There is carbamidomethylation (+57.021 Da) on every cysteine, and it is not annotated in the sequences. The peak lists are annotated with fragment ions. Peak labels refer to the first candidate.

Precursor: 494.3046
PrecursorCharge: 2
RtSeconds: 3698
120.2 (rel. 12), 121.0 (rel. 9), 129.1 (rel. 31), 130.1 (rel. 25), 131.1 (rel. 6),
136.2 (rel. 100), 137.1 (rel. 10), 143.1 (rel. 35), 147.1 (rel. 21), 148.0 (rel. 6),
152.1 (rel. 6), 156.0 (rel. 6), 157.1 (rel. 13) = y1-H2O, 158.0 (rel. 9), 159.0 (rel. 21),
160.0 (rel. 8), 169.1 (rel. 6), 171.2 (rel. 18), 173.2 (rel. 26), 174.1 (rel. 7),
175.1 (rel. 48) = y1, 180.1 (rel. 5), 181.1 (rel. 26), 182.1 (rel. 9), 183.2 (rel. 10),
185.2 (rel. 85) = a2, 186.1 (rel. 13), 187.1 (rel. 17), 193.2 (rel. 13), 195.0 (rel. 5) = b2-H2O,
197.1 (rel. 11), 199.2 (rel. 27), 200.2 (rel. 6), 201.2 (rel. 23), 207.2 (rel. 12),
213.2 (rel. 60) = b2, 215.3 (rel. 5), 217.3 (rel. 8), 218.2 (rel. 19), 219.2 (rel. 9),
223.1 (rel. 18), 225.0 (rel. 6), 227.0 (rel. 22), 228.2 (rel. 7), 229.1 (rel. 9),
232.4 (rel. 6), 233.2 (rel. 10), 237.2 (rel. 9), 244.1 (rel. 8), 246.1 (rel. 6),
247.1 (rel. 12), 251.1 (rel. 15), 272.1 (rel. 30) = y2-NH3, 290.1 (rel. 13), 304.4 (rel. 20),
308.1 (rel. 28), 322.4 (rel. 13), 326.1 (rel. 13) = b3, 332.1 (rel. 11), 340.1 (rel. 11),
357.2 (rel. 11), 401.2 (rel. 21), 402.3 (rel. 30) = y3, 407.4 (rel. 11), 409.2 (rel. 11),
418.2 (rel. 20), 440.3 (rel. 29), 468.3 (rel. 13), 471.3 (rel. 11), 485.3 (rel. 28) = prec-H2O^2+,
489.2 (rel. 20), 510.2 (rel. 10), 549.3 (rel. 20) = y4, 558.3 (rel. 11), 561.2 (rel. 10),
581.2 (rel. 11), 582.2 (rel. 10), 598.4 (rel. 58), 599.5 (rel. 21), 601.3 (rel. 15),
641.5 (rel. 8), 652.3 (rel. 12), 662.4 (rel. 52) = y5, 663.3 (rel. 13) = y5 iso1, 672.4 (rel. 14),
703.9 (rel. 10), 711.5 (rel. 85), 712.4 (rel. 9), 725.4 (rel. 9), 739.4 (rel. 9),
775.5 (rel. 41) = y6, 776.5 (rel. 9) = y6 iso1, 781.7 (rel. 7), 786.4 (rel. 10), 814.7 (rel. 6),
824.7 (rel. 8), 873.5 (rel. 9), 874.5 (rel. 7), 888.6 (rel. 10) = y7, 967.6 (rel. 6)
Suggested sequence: VLILM[Oxidation]LNR
Probability correct: 0.99
PTMs: oxidation on M5; Molecular formula: C44H82N12O11S; Calculated monoisotopic mass: 986.5947 Da; Error: -0.0 ppm; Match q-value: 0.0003; Precursor neutral mass: 986.595 Da; Residues the ladder does not order: L6-N7

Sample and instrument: The sample was sourced from Mycolicibacterium smegmatis. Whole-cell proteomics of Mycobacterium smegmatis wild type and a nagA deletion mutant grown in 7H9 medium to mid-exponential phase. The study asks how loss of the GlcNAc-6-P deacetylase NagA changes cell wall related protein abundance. The sample: material: whole cells; medium: Middlebrook 7H9; time: mid-exponential phase (OD600 0.8); genotype: wild type. The proteins underwent trypsin digestion. The experiment used Orbitrap Fusion as its mass spectrometer. Fragment tolerance: 0.5 m/z.